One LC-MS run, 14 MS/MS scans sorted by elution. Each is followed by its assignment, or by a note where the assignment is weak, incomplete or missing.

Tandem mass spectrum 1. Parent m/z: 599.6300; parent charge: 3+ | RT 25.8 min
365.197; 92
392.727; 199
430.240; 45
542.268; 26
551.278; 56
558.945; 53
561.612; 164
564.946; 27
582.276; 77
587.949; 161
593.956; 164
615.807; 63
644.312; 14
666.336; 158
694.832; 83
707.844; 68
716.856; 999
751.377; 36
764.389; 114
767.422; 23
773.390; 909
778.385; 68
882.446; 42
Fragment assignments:
mz,ion
430.240,y4
392.727,y7++ +TPR
551.278,y9++ +W(ox)D
615.807,y10++ +E
666.336,y11++ +T
716.856,y12++ +T
773.390,y13++ +I
365.197,b3 +NHI
767.422,y7-NH3
882.446,y8-NH3
542.268,y9-H2O++
707.844,y12-H2O++
764.389,y13-H2O++
593.956,parent-NH3+++
Proposed sequence: NHITTEW(ox)DTPRPSAR
Posterior probability: 0.40

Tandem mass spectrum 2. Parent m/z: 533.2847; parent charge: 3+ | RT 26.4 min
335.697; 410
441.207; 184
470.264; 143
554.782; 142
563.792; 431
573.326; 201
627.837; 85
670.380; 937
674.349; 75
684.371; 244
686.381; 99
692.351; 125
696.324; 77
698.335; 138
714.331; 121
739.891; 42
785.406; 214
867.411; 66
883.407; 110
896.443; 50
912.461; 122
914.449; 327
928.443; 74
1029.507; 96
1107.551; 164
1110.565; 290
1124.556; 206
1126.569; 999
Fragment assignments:
mz,ion
573.326,y5
670.380,y6 +P
335.697,y6++
785.406,y7 +D
914.449,y8 +E
1126.569,y10 +P(ox)V
563.792,y10++
627.837,y11++ +K
692.351,y12++ +E
896.443,y8-H2O
554.782,y10-H2O++
739.891,y13-H2O++
470.264,int. EKP(ox)V
Proposed sequence: TIEKP(ox)VEDPSELPK
Posterior probability: 0.70

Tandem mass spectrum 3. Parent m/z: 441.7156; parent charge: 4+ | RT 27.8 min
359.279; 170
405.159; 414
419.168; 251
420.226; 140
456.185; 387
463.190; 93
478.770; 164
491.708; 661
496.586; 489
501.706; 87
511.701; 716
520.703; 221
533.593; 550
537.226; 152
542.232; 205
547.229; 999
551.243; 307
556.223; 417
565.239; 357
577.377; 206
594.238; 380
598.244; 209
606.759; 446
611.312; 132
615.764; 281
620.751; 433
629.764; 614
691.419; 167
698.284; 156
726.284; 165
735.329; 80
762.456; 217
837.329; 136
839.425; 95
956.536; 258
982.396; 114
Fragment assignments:
mz,ion
577.377,y5
691.419,y6 +N
762.456,y7 +A
956.536,y9 +GH
478.770,y9++
501.706,b8++
537.226,b9++ +A
594.238,b10++ +N
629.764,b11++ +A
620.751,b11-H2O++
Proposed sequence: FE(me)GC(cam)YHGHANAFLVK
Posterior probability: 0.35

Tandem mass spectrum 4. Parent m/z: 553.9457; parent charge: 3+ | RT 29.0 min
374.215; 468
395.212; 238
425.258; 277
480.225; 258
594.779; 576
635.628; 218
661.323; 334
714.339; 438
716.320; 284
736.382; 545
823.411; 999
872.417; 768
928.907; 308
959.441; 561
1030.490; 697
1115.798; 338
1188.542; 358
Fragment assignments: -
Proposed sequence: unassigned

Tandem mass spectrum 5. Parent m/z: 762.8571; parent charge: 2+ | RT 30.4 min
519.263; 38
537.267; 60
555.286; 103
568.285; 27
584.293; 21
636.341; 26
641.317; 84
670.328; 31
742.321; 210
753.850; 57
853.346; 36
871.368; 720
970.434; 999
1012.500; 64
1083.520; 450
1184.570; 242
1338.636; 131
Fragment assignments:
mz,ion
742.321,y5
871.368,y6 +E
970.434,y7 +V
1083.520,y8 +L
1184.570,y9 +T
641.317,y10++ +P
1338.636,y11 +G
555.286,b6
853.346,y6-H2O
537.267,b6-H2O
636.341,b7-H2O
753.850,parent-H2O++
Proposed sequence: GEGPTLVEC(cam)E(me)TYR
Posterior probability: 0.70
Runners-up: GEGPTLVEC(cam)ETYR(me) [0.10]
The doubt is over which residue is modified.

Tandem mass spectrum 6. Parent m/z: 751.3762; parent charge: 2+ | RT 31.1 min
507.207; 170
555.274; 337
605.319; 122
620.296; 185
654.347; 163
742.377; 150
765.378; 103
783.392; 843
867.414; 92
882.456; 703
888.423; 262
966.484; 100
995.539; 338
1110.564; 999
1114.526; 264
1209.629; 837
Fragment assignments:
mz,ion
555.274,y4
654.347,y5 +V
783.392,y6 +E
882.456,y7 +V
995.539,y8 +L
1110.564,y9 +D
1209.629,y10 +V
605.319,y10++
507.207,b4
620.296,b5 +L
765.378,y6-H2O
742.377,parent-H2O++
Proposed sequence: YEVDLVEVC(pam)HPK
Posterior probability: 0.70

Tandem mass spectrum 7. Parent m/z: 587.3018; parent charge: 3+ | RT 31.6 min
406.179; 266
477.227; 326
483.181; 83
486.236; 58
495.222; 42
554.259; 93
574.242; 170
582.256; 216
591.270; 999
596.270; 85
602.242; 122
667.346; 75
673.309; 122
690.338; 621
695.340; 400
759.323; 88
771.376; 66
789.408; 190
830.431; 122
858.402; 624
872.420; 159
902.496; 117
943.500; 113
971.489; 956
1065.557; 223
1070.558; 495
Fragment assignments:
mz,ion
477.227,y4
591.270,y5 +N
690.338,y6 +V
789.408,y7 +V
902.496,y8 +L
1065.557,y9 +Y
582.256,b5
695.340,b6 +I
858.402,b7 +Y
971.489,b8 +L
1070.558,b9 +V
574.242,y5-NH3
673.309,y6-NH3
554.259,a5
667.346,a6
943.500,a8
495.222,int. DEHI
Proposed sequence: VTDEHIYLVVNAGC(cam)R(me)
Posterior probability: 0.85
Elemental formula: C76H122N22O24S
Calculated monoisotopic mass: 1758.8723 Da
Precursor error: +6.4 ppm

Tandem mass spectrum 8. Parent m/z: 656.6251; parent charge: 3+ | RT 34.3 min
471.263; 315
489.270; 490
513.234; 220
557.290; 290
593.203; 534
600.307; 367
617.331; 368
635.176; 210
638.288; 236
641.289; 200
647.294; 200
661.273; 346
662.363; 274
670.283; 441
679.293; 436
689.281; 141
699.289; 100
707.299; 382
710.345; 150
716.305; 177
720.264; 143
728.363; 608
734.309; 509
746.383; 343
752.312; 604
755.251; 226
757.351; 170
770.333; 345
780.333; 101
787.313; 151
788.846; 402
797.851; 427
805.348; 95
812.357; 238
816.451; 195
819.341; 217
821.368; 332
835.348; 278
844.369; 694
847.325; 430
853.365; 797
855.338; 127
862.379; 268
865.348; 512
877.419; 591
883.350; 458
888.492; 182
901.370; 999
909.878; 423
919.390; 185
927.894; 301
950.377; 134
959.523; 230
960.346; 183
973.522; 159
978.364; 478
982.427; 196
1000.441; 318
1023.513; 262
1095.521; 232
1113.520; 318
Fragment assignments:
mz,ion
489.270,y4
617.331,y5 +Q
770.333,y6 +E(al)
901.370,y7 +M
1000.441,y8 +V
1113.520,y9 +L
797.851,y13++
862.379,y14++ +E
927.894,y15++ +M
855.338,b7
471.263,y4-H2O
600.307,y5-NH3
752.312,y6-H2O
883.350,y7-H2O
982.427,y8-H2O
1095.521,y9-H2O
679.293,y11-NH3++
788.846,y13-H2O++
853.365,y14-H2O++
919.390,y15-NH3++
Proposed sequence: LMEYGNM(ox)LVMEQENVK, carrying an aluminium ion in place of three protons (+23.958 Da) at an undetermined site
Posterior probability: 0.85
Runners-up: LM(ox)EYGNMLVMEQENVK and an aluminium ion in place of three protons (+23.958 Da), position not fixed by the fragments [0.05]
The doubt is over which residue is modified.

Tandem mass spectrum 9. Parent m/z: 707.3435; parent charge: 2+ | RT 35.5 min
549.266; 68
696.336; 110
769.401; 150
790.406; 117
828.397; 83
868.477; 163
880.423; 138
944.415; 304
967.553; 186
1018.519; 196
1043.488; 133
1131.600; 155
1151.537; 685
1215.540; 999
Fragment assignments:
mz,ion
549.266,y4
696.336,y5 +F
944.415,y7 +TM(ox)
1043.488,y8 +V
1215.540,y10 +GD
880.423,y7-CH4SO
1151.537,y10-CH4SO
Proposed sequence: VVGDVTM(ox)FSEWK
Posterior probability: 0.90
Elemental formula: C64H96N14O20S
Calculated monoisotopic mass: 1412.6646 Da
Precursor error: +5.5 ppm
Termini: one end was not made by the enzyme

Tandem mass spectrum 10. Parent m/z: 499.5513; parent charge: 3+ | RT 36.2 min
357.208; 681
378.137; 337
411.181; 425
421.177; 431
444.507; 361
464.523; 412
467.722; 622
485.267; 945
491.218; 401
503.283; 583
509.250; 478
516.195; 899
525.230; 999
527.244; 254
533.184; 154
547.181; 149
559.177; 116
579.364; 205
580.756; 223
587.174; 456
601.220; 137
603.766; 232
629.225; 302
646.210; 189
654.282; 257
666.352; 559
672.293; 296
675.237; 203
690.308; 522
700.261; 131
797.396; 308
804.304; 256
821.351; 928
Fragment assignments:
mz,ion
503.283,y4
666.352,y5 +Y
797.396,y6 +M
587.174,b5
700.261,b6 +L
559.177,a5
421.177,int. YEQ
Proposed sequence: ANDFDLMYEQVK and an aluminium ion in place of three protons (+23.958 Da), position not fixed by the fragments
Posterior probability: 0.40

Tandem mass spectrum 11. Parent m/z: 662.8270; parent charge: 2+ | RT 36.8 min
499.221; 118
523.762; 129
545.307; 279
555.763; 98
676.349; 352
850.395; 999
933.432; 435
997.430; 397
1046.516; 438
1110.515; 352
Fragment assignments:
mz,ion
545.307,y5
676.349,y6 +M
850.395,y7 +C(pam)
997.430,y8 +M(ox)
499.221,y8++
1110.515,y9 +L
555.763,y9++
933.432,y8-CH4SO
1046.516,y9-CH4SO
523.762,y9-CH4SO++
Proposed sequence: TLLM(ox)C(pam)MGEALR
Posterior probability: 0.90
Elemental formula: C54H97N15O17S3
Calculated monoisotopic mass: 1323.6349 Da
Precursor error: +3.4 ppm

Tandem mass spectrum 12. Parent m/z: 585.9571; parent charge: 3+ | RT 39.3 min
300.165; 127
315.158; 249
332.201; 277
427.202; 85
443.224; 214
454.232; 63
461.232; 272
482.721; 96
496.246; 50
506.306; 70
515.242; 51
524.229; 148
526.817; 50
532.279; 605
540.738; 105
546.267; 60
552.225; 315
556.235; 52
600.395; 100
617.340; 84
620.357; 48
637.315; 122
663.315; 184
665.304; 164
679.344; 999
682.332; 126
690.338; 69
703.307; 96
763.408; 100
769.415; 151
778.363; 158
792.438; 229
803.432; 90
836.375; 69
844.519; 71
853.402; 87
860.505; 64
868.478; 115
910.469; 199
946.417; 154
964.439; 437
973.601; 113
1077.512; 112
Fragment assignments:
mz,ion
461.232,y4
532.279,y5 +A
679.344,y6 +F
792.438,y7 +I
546.267,y10++ +NGQ
552.225,b5
665.304,b6 +I
836.375,b8 +NG
964.439,b9 +Q
1077.512,b10 +I
443.224,y4-H2O
515.242,y5-NH3
946.417,b9-H2O
524.229,a5
637.315,a6
Proposed sequence: ADLLDINGQIFAEQGK with an aluminium ion in place of three protons (+23.958 Da); the site is not settled
Posterior probability: 0.40

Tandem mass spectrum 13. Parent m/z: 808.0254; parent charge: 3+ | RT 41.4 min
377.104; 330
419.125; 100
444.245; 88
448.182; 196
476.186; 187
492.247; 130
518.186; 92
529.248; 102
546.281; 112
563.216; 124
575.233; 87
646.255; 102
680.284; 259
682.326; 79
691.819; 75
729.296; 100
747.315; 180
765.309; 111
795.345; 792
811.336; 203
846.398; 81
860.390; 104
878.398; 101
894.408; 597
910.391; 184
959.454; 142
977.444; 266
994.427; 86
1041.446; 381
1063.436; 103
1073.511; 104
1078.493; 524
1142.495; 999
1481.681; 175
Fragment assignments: -
Proposed sequence: no reliable match

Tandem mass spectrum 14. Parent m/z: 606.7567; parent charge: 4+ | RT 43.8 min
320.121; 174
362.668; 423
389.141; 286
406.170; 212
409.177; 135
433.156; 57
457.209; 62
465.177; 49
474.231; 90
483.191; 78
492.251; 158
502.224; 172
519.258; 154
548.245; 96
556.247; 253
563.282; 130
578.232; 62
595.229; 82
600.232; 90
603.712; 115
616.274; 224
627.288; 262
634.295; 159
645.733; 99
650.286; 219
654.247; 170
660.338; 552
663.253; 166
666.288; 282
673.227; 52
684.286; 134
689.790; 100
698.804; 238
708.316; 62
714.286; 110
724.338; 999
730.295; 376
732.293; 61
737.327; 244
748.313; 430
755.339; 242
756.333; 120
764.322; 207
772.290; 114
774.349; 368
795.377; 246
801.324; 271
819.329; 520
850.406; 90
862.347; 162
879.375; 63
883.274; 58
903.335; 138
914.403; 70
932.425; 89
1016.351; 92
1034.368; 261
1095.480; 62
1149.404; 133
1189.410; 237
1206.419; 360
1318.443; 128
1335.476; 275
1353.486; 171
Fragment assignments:
mz,ion
409.177,y3 +M(ox)DK
556.247,y4 +F
627.288,y5 +A
724.338,y6 +P
362.668,y6++
795.377,y7 +A
406.170,b3 +QYN
519.258,b4 +L
634.295,b5 +D
748.313,b6 +N
879.375,b7 +M
1149.404,b9 +MD(al)
1206.419,b10 +G
1353.486,b11 +F
492.251,y4-CH4SO
563.282,y5-CH4SO
660.338,y6-CH4SO
698.804,y12-H2O++
764.322,y13-H2O++
389.141,b3-NH3
502.224,b4-NH3
616.274,b5-H2O
862.347,b7-NH3
1189.410,b10-NH3
1335.476,b11-H2O
457.209,int. NLDN
578.232,int. PAFM(ox)D
Proposed sequence: QYNLDNMMDGFYIAPAFM(ox)DK with an aluminium ion in place of three protons (+23.958 Da) (unlocalised)
Posterior probability: 0.90

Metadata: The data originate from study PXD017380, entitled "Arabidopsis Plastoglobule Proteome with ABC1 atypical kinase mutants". Species: Arabidopsis thaliana. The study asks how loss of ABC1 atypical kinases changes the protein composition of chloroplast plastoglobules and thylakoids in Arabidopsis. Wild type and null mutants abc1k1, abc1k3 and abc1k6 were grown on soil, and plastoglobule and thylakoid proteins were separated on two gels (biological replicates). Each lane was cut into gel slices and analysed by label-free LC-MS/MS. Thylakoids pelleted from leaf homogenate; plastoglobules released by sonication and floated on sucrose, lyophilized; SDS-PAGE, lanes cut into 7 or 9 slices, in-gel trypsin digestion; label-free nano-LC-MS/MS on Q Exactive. Experimental condition: strain: Col-0; time: 2.5 weeks growth; medium: soil, 16 hour photoperiod. The protease used was trypsin. The instrument was Q Exactive.